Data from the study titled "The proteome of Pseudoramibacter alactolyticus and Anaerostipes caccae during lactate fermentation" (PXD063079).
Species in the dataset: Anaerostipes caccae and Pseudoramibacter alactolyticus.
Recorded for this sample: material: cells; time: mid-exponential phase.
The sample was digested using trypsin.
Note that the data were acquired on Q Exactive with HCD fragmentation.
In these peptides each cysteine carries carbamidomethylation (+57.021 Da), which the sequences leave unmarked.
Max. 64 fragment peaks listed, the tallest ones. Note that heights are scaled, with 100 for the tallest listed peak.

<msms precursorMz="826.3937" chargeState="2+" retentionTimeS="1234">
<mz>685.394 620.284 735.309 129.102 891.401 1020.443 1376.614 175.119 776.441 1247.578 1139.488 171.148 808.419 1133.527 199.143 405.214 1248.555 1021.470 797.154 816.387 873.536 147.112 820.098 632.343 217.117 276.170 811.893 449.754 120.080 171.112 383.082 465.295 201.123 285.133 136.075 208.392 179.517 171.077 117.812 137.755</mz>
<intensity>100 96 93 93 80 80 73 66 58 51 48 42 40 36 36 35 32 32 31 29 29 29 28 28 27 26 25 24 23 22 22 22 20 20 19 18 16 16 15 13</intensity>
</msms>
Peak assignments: imm. F at 120.08; y1 at 175.12; b2 at 276.17; b3 at 405.21; y5 at 620.28; b5 at 632.34; y6 at 735.31; y8 at 891.40; y9 at 1020.44; y10 at 1133.53; y11 at 1247.58; y12 at 1376.61
Best candidate: FKENLEGVN[Deamidated]GECVR (0.99)
Formula: C69H110N20O25S
Monoisotopic mass: 1650.7672 Da
Intensity explained: 43%
Backbone bonds with an ion: 8 of 13
Protein match: LUD domain-containing protein (HMP0721_2472, E6MKD6)
Protein positions: 10-23
Taxon: Pseudoramibacter alactolyticus
Measured neutral mass: 1650.773 Da